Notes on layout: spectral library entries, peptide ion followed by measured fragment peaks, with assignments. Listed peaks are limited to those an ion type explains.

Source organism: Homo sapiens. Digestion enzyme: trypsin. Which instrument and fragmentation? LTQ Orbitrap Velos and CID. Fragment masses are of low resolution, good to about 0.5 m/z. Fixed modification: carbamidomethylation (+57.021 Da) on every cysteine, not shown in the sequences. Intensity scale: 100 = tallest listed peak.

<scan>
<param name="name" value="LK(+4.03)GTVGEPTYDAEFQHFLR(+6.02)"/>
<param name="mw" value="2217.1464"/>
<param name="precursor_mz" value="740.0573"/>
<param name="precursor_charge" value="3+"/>
<ms2>
  <ion mz="987.04" intensity="100" annotation="y17^2"/>
  <ion mz="702.58" intensity="47" annotation="y18^3"/>
  <ion mz="858.57" intensity="41" annotation="y14^2"/>
  <ion mz="853.37" intensity="36" annotation="y6"/>
  <ion mz="765.28" intensity="28" annotation="y12^2"/>
  <ion mz="908.17" intensity="27" annotation="y15^2"/>
  <ion mz="854.48" intensity="24" annotation="y6 isotope"/>
  <ion mz="978.15" intensity="23" annotation="y17-H2O^2"/>
  <ion mz="706.43" intensity="23" annotation="y5"/>
  <ion mz="578.33" intensity="21" annotation="y4"/>
  <ion mz="527.46" intensity="18" annotation="y8^2"/>
  <ion mz="982.47" intensity="14" annotation="y7"/>
  <ion mz="441.31" intensity="13" annotation="y3"/>
  <ion mz="958.76" intensity="12" annotation="y16^2"/>
  <ion mz="1168.62" intensity="11" annotation="y9"/>
  <ion mz="689.49" intensity="10" annotation="b7"/>
  <ion mz="585.27" intensity="9" annotation="y9^2"/>
  <ion mz="821.06" intensity="9" annotation="b15^2 or y13-H2O^2"/>
  <ion mz="707.50" intensity="7" annotation="y5 isotope"/>
</ms2>
</scan>
Confidence: 0.99

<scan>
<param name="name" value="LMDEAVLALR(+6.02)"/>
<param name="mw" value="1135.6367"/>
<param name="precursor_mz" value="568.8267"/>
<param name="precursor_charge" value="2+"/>
<ms2>
  <ion mz="892.50" intensity="100" annotation="y8"/>
  <ion mz="478.36" intensity="51" annotation="y4"/>
  <ion mz="648.47" intensity="38" annotation="y6"/>
  <ion mz="577.38" intensity="37" annotation="y5"/>
  <ion mz="893.50" intensity="34" annotation="y8 isotope"/>
  <ion mz="365.31" intensity="30" annotation="y3"/>
  <ion mz="217.11" intensity="14" annotation="a2"/>
  <ion mz="777.51" intensity="13" annotation="y7"/>
  <ion mz="245.13" intensity="13" annotation="b2"/>
  <ion mz="659.30" intensity="11" annotation="b6"/>
  <ion mz="294.27" intensity="10" annotation="y2"/>
  <ion mz="360.21" intensity="9" annotation="b3"/>
  <ion mz="479.34" intensity="8" annotation="y4 isotope"/>
  <ion mz="649.44" intensity="8" annotation="y6 isotope"/>
  <ion mz="1023.50" intensity="8" annotation="y9"/>
  <ion mz="772.38" intensity="7" annotation="b7"/>
  <ion mz="578.39" intensity="7" annotation="y5 isotope"/>
  <ion mz="489.16" intensity="7" annotation="b4"/>
  <ion mz="660.31" intensity="6" annotation="b6 isotope"/>
  <ion mz="843.35" intensity="5" annotation="b8"/>
  <ion mz="641.24" intensity="5" annotation="b6-H2O"/>
  <ion mz="778.51" intensity="5" annotation="y7 isotope"/>
  <ion mz="532.29" intensity="5" annotation="a5"/>
  <ion mz="461.16" intensity="4" annotation="a4"/>
  <ion mz="471.23" intensity="3" annotation="b4-H2O"/>
  <ion mz="348.27" intensity="3" annotation="y3-NH3"/>
  <ion mz="181.14" intensity="3" annotation="y1"/>
  <ion mz="227.18" intensity="3" annotation="b2-H2O"/>
</ms2>
</scan>
Confidence: 0.99

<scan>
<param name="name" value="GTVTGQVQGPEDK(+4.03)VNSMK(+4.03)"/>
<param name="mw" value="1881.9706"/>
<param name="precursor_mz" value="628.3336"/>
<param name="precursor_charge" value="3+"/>
<ms2>
  <ion mz="813.63" intensity="100" annotation="y15^2"/>
  <ion mz="762.74" intensity="64" annotation="y14^2"/>
  <ion mz="863.13" intensity="36" annotation="y16^2"/>
  <ion mz="575.73" intensity="27" annotation="y16^3"/>
  <ion mz="670.54" intensity="20" annotation="y12^2"/>
  <ion mz="556.67" intensity="15" annotation="y10^2"/>
  <ion mz="734.24" intensity="8" annotation="y13^2"/>
  <ion mz="359.28" intensity="5" annotation="b4"/>
  <ion mz="564.26" intensity="5" annotation="y5-H2O"/>
</ms2>
</scan>
Confidence: 0.99

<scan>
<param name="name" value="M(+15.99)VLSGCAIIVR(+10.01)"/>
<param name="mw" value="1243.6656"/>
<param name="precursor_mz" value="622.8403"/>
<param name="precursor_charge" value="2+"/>
<ms2>
  <ion mz="885.38" intensity="100" annotation="y8"/>
  <ion mz="998.40" intensity="73" annotation="y9"/>
  <ion mz="798.37" intensity="61" annotation="y7"/>
  <ion mz="999.38" intensity="40" annotation="y9 isotope"/>
  <ion mz="360.17" intensity="38" annotation="b3"/>
  <ion mz="886.35" intensity="31" annotation="y8 isotope"/>
  <ion mz="397.33" intensity="27" annotation="y3"/>
  <ion mz="741.36" intensity="21" annotation="y6"/>
  <ion mz="799.38" intensity="20" annotation="y7 isotope"/>
  <ion mz="581.31" intensity="18" annotation="y5"/>
  <ion mz="219.11" intensity="18" annotation="a2"/>
  <ion mz="848.40" intensity="10" annotation="b8"/>
</ms2>
</scan>
Confidence: 0.99

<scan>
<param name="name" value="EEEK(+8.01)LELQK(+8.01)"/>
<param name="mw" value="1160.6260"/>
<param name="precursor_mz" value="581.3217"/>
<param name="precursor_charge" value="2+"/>
<ms2>
  <ion mz="638.29" intensity="100" annotation="y5"/>
  <ion mz="525.21" intensity="42" annotation="y4"/>
  <ion mz="396.30" intensity="33" annotation="y3"/>
  <ion mz="748.32" intensity="24" annotation="b6-H2O"/>
  <ion mz="861.37" intensity="24" annotation="b7-H2O"/>
  <ion mz="766.43" intensity="19" annotation="b6"/>
  <ion mz="526.20" intensity="19" annotation="y4 isotope"/>
  <ion mz="639.31" intensity="16" annotation="y5 isotope"/>
</ms2>
</scan>
Confidence: 0.98